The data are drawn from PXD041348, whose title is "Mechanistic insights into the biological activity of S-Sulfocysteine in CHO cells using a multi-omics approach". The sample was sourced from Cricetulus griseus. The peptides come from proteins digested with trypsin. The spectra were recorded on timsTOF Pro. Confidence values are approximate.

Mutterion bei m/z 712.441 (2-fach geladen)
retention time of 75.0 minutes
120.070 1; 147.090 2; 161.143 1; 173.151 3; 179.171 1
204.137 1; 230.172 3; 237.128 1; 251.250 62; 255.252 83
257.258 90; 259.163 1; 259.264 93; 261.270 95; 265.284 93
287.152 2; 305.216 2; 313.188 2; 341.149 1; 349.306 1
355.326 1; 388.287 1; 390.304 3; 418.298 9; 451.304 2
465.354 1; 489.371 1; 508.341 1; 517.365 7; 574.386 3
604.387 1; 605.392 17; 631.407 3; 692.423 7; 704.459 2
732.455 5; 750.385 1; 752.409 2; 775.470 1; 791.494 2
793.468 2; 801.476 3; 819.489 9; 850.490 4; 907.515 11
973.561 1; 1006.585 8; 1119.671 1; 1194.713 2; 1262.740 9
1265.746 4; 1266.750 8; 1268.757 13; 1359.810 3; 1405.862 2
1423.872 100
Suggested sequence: (tmtpro)-LVGGTSPGK(tmtpro)
Conf.: 90%
Modified residues: a TMTpro tag on the N-terminus and a TMTpro tag on K9
Share of listed intensity explained: 25%
Precursor neutral mass: 1422.867 Da
Residues the ladder does not order: none
Annotated peaks:
mz,ion
305.216,tag ion
390.304,a1
418.298,b1
489.371,a2
508.341,y2
517.365,b2
574.386,b3
605.392,y3
631.407,b4
692.423,y4
704.459,a5
732.455,b5
791.494,a6
793.468,y5
801.476,b6-18
819.489,b6
850.490,y6
907.515,y7
973.561,b8
1006.585,y8
1423.872,prec